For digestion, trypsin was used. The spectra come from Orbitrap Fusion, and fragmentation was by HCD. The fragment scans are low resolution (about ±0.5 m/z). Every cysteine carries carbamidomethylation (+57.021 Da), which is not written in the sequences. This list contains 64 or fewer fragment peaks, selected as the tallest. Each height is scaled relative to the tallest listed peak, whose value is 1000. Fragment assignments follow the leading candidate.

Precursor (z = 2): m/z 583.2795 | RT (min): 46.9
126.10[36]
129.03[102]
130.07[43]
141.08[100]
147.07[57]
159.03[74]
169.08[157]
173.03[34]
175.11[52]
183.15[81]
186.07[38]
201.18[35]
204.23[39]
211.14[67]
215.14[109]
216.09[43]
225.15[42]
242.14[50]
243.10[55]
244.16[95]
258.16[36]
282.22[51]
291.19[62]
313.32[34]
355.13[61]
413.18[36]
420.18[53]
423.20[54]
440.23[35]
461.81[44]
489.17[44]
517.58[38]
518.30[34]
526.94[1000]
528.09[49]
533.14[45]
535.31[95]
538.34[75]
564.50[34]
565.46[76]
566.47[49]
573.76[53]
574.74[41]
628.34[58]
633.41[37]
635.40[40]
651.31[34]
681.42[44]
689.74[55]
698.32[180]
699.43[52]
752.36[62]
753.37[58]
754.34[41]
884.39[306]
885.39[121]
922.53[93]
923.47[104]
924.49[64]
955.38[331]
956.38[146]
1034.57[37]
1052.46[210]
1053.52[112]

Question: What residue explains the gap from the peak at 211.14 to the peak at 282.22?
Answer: The step is 71.08; alanine (A) has residue mass 71.04 and matches it.

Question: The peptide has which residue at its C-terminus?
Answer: That is lysine (K).

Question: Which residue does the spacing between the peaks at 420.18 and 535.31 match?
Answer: The separation is 115.13, consistent with aspartate (D) at residue mass 115.03.

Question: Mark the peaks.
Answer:
147.07,y1
204.23,y2
291.19,y3
420.18,y4
535.31,y5
698.32,y6
884.39,y7
955.38,y8
1052.46,y9
526.94,y9(2+)
211.14,b2
282.22,b3
129.03,y1-18
186.07,y2-18
183.15,a2
440.23,a4
159.03,W immonium
699.43,y6 iso1
885.39,y7 iso1
956.38,y8 iso1
1053.52,y9 iso1

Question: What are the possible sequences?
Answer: IPAWYDESGK (confidence 0.99)

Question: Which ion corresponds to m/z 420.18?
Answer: The peak at m/z 420.18 is y4: the last 4 residues (ESGK), charge 1+.